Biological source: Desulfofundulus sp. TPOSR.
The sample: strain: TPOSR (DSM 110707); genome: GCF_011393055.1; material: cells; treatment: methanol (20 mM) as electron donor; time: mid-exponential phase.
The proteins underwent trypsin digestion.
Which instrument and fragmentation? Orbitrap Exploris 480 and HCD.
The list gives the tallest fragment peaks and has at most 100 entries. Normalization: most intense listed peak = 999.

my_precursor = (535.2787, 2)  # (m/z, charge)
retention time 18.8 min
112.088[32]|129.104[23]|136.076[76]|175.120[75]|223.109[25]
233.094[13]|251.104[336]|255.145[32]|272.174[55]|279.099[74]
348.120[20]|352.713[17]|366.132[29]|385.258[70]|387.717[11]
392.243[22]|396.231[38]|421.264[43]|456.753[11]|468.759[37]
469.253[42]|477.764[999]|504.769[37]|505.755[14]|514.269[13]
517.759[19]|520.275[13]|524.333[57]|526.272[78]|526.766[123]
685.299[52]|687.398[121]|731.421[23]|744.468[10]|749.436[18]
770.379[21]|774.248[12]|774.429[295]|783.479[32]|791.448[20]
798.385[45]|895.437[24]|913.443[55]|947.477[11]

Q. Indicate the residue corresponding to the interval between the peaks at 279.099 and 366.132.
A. Gap: 87.033 | Match: serine (S) | Residue mass: 87.032

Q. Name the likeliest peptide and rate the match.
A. {"DYSYRLPR": "99%"}

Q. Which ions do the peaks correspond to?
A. {"175.120": "y1", "272.174": "y2", "385.258": "y3", "352.713": "y5²⁺", "791.448": "y6", "396.231": "y6²⁺", "477.764": "y7²⁺", "279.099": "b2", "366.132": "b3", "685.299": "b5", "798.385": "b6", "895.437": "b7", "255.145": "y2-NH3", "524.333": "y4-NH3", "687.398": "y5-NH3", "774.429": "y6-NH3", "387.717": "y6-NH3²⁺", "468.759": "y7-H2O²⁺", "469.253": "y7-NH3²⁺", "348.120": "b3-H2O", "251.104": "a2", "526.272": "parent-H2O²⁺", "526.766": "parent-NH3²⁺", "112.088": "Imm-R-NH3", "136.076": "Imm-Y"}

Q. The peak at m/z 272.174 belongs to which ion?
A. The m/z 272.174 peak is y2, meaning the last 2 residues (PR), charge 1+.

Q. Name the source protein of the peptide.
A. Large ribosomal subunit protein uL4 (rplD, A0A6N7ILS8, Desulfofundulus thermobenzoicus), residues 96 to 103 (not unique: other genes encoding it, 1).

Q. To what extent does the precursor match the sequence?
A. A theoretical m/z of 535.2749 puts the error at +7.1 ppm.

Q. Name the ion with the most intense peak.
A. The peak at m/z 477.764 is y7²⁺: the last 7 residues (YSYRLPR), charge 2+.